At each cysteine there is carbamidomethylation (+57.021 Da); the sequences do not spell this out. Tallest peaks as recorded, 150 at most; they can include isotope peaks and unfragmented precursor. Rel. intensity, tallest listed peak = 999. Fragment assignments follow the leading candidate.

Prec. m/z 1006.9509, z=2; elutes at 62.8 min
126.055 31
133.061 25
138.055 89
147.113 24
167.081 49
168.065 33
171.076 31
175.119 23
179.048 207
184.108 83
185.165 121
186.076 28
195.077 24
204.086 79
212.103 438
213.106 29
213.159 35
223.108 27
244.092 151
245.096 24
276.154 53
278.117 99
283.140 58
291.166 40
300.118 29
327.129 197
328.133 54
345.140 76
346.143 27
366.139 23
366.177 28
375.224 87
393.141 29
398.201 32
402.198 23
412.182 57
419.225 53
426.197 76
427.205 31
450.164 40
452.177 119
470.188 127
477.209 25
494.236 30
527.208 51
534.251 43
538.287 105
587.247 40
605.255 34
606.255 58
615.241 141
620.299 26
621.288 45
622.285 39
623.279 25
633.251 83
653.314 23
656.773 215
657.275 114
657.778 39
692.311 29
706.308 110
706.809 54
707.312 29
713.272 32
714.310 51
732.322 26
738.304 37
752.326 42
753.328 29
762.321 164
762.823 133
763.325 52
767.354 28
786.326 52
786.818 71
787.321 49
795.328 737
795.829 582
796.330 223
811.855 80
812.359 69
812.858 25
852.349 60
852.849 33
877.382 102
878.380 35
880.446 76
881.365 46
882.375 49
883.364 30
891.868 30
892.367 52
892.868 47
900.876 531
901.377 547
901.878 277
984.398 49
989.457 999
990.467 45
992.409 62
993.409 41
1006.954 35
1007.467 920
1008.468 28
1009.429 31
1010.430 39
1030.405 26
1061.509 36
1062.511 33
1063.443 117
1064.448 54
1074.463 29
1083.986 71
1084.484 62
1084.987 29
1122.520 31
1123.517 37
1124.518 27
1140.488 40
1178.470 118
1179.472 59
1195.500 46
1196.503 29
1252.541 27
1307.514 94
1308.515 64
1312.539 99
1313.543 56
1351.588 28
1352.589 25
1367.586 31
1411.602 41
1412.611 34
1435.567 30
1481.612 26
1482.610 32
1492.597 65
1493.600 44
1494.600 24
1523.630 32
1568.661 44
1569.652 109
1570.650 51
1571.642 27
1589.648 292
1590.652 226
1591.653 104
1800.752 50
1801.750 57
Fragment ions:
- 179.048: y1 +C
- 278.117: y2 +V
- 393.141: y3 +D
- 450.164: y4 +G
- 606.255: y6 +GV
- 877.382: y8 +RD
- 992.409: y9 +D
- 1063.443: y10 +A
- 1178.470: y11 +D
- 1307.514: y12 +E
- 1435.567: y13 +Q
- 1492.597: y14 +G
- 1589.648: y15 +P
- 795.328: y15++
- 852.349: y16++ +N
- 1800.752: y17 +P
- 900.876: y17++
- 213.159: b2 +LV
- 786.326: y15-H2O++
- 786.818: y15-NH3++
- 891.868: y17-H2O++
- 892.367: y17-NH3++
- 185.165: a2
- 1006.954: prec++
- 283.140: int PGQ
- 366.177: int PNPG
- 412.182: int PGQE
- 494.236: int PNPGQ
- 527.208: int PGQED
- 623.279: int PNPGQE
- 787.321: y15-NH3++ isotope
- 795.829: y15++ isotope
- 796.330: y15++ 2nd isotope
- 852.849: y16++ isotope
- 878.380: y8 isotope
- 892.868: y17-NH3++ isotope
- 901.377: y17++ isotope
- 901.878: y17++ 2nd isotope
- 993.409: y9 isotope
- 1064.448: y10 isotope
- 1179.472: y11 isotope
- 1308.515: y12 isotope
- 1493.600: y14 isotope
- 1494.600: y14 2nd isotope
- 1590.652: y15 isotope
- 1591.653: y15 2nd isotope
- 1801.750: y17 isotope
Proposed sequence: LVPNPGQEDADRDGVGDVC
Certainty: 99%
Molecular formula: C81H129N25O33S; Intensity explained: 43%; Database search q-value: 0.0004; Measured neutral mass: 2011.887 Da; Termini: one end was not made by the enzyme

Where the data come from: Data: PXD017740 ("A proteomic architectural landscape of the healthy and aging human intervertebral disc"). organism=Homo sapiens. Proteolysis was carried out with trypsin. How were the spectra acquired? On Orbitrap Fusion Lumos, using HCD.